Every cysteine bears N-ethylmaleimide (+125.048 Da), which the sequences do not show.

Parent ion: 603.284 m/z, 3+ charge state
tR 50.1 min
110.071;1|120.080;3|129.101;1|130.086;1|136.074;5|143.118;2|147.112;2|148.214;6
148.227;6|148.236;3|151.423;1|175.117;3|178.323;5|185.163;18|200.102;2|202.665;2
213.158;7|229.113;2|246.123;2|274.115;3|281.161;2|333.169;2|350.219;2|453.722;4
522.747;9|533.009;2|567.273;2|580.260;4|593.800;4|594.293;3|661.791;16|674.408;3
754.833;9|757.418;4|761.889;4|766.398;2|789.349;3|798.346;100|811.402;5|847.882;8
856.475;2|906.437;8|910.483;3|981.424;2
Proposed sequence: LVSWYDNEYGYSRR, 99%
Modified residues: none
Organism: Rhodotorula toruloides
Order taken from the database: N7-R13
Matched peaks:
m/z 136.074: Y immonium
m/z 175.117: y1
m/z 185.163: a2
m/z 213.158: b2
m/z 522.747: y8^2
m/z 580.260: y9^2
m/z 661.791: y10^2
m/z 754.833: y11^2
m/z 789.349: y12-H2O^2
m/z 798.346: y12^2
m/z 847.882: y13^2

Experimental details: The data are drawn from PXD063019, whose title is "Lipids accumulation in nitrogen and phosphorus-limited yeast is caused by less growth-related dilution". Organisms in this study: Yarrowia lipolytica and Rhodotorula toruloides. Sample details: strain: IFO0880; material: cells; method: label-free data-dependent acquisition, Orbitrap Fusion Lumos. The proteins were cleaved with trypsin. Fragmentation was done with HCD.